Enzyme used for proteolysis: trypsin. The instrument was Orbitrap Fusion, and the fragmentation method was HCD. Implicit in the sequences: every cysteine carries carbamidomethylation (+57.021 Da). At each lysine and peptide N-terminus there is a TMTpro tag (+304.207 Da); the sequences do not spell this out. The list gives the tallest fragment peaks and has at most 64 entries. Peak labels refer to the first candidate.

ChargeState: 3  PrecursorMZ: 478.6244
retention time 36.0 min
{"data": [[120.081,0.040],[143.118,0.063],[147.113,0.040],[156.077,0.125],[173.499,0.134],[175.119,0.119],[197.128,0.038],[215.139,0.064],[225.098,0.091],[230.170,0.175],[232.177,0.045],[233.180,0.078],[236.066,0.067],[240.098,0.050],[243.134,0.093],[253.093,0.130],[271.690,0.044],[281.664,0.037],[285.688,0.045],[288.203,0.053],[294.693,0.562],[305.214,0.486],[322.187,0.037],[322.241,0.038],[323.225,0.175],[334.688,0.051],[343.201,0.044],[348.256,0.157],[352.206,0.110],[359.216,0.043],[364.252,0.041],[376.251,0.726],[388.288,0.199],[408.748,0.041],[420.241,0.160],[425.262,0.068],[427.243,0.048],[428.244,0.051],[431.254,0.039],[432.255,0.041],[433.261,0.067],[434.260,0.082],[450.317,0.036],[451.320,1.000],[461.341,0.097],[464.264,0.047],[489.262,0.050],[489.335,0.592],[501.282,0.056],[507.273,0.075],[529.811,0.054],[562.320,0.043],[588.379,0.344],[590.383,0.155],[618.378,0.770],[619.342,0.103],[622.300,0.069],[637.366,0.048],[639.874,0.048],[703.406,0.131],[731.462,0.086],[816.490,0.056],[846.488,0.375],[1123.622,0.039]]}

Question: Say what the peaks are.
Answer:
451.320: y1
588.379: y2
294.693: y2^2
703.406: y3
352.206: y3^2
816.490: y4
408.748: y4^2
529.811: y6^2
376.251: b1
489.335: b2
618.378: b3
731.462: b4
846.488: b5
343.201: y3-H2O^2
464.264: y5-H2O^2
348.256: a1
461.341: a2
590.383: a3
215.139: internal LE-CO
225.098: internal DH-CO
243.134: internal LE
253.093: internal DH
305.214: whole tag

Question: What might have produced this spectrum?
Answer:
1. ALELDHK | high, 99%

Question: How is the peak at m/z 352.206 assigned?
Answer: The signal at m/z 352.206 is annotated y3^2: the last 3 residues (DHK), charge 2+.